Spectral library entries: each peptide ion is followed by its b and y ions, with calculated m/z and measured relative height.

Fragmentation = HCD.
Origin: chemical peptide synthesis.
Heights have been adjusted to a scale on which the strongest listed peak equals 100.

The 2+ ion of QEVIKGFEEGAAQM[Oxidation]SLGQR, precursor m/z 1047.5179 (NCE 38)
'175.1190' '14' <y1>
'258.1085' '85' <b2>
'303.1775' '2' <y2>
'357.1768' '100' <b3>
'360.1990' '14' <y3>
'470.2609' '7' <b4>
'473.2831' '12' <y4>
'560.3151' '16' <y5>
'655.3774' '2' <b6>
'707.3505' '3' <y6>
'812.8911' '9' <y15^2>
'835.4091' '2' <y7>
'906.4462' '6' <y8>
'983.4886' '2' <y18^2>
'1034.5048' '13' <y10>
'1163.5474' '5' <y11>
'1292.5900' '6' <y12>
'1496.6798' '15' <y14>
'1624.7748' '3' <y15>

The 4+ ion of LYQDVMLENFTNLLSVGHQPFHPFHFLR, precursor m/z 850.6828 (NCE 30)
'175.1190' '33' <y1>
'277.1547' '48' <b2>
'405.2133' '26' <b3>
'408.7294' '7' <y6^2>
'477.2589' '7' <y7^2>
'520.2402' '47' <b4>
'540.2845' '6' <y13^3>
'572.3303' '10' <y4>
'599.3195' '20' <y9^2>
'619.3086' '22' <b5>
'719.3987' '6' <y5>
'731.8782' '22' <y11^2>
'750.3491' '8' <b6>
'760.3889' '60' <y12^2>
'803.4185' '7' <y20^3>
'809.9232' '34' <y13^2>
'816.4515' '100' <y6>
'846.4327' '30' <y21^3>
'853.4391' '97' <y14^2>
'909.9812' '80' <y15^2>
'927.8076' '9' <y23^3>
'953.5104' '10' <y7>
'966.5232' '44' <y16^2>
'1023.5447' '58' <y17^2>
'1074.0685' '78' <y18^2>
'1147.6027' '35' <y19^2>
'1197.6316' '79' <y9>
'1204.6241' '42' <y20^2>
'1269.1455' '33' <y21^2>
'1325.6875' '26' <y22^2>
'1325.6902' '26' <y10>

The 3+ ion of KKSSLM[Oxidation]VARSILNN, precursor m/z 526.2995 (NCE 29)
'129.1022' '39' <b2^2>
'133.0608' '85' <y1>
'247.1037' '33' <y2>
'257.1972' '7' <b2>
'344.2292' '2' <b3>
'346.1940' '5' <b6^2>
'360.1878' '4' <y3>
'395.7282' '5' <b7^2>
'431.2468' '2' <b8^2>
'431.2613' '2' <b4>
'544.3453' '6' <b5>
'552.8134' '13' <b10^2>
'609.3553' '69' <b11^2>
'617.3347' '2' <y11^2>
'665.8974' '100' <b12^2>
'716.4050' '7' <y6>
'722.9189' '93' <b13^2>
'787.4421' '7' <y7>

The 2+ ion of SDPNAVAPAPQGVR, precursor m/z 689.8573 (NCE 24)
'175.1190' '2' <y1>
'203.0663' '1' <b2>
'274.1874' '1' <y2>
'300.1190' '1' <b3>
'331.2088' '2' <y3>
'362.7086' '1' <y7^2>
'398.2272' '1' <y8^2>
'414.1619' '3' <b4>
'459.2674' '1' <y4>
'483.2800' '1' <y10^2>
'485.1991' '33' <b5>
'556.3202' '8' <y5>
'584.2675' '46' <b6>
'588.8278' '81' <y12^2>
'627.3573' '2' <y6>
'646.3413' '1' <y13^2>
'655.3046' '42' <b7>
'724.4100' '100' <y7>
'752.3574' '1' <b8>
'795.4471' '88' <y8>
'823.3945' '2' <b9>
'894.5156' '31' <y9>
'965.5527' '7' <y10>
'1048.5059' '1' <b11>
'1079.5956' '2' <y11>
'1176.6484' '1' <y12>
'1204.5957' '1' <b13>

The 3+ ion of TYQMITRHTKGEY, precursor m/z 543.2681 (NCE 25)
'182.0812' '6' <y1>
'265.1183' '17' <b2>
'367.6770' '1' <y6^2>
'368.1452' '1' <y3>
'393.1768' '4' <b3>
'445.7276' '1' <y7^2>
'447.7287' '1' <b7^2>
'496.2514' '6' <y8^2>
'516.2582' '1' <b8^2>
'524.2173' '1' <b4>
'552.7935' '10' <y9^2>
'597.2878' '2' <y5>
'618.3137' '32' <y10^2>
'630.8295' '1' <b10^2>
'637.3014' '1' <b5>
'659.3403' '1' <b11^2>
'682.3430' '100' <y11^2>
'723.8616' '6' <b12^2>
'734.3468' '1' <y6>
'763.8746' '10' <y12^2>
'991.4955' '1' <y8>
'1104.5796' '1' <y9>

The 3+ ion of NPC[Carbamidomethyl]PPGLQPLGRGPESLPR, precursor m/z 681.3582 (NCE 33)
'175.1190' '1' <y1>
'212.1030' '3' <b2>
'272.1717' '1' <y2>
'372.1336' '8' <b3>
'472.2878' '3' <y4>
'589.8356' '6' <y11^2>
'653.8649' '4' <y12^2>
'710.4070' '1' <y13^2>
'738.9177' '4' <y14^2>
'755.4046' '1' <y7>
'787.4441' '34' <y15^2>
'835.9705' '100' <y16^2>
'915.9858' '13' <y17^2>

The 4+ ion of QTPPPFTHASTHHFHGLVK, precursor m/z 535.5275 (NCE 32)
'147.1128' '37' <y1>
'230.1135' '8' <b2>
'246.1812' '5' <y2>
'416.2867' '6' <y4>
'419.2401' '23' <y7^2>
'491.2566' '7' <y13^3>
'529.5881' '6' <b14^3>
'540.2794' '4' <y14^3>
'553.3456' '7' <y5>
'572.6304' '38' <y15^3>
'581.8094' '5' <y10^2>
'604.9813' '100' <y16^3>
'617.3280' '21' <y11^2>
'637.3322' '33' <y17^3>
'685.8574' '15' <y12^2>
'700.4141' '18' <y6>
'736.3813' '18' <y13^2>
'809.9155' '15' <y14^2>
'837.4730' '5' <y7>
'858.4419' '40' <y15^2>
'906.9683' '15' <y16^2>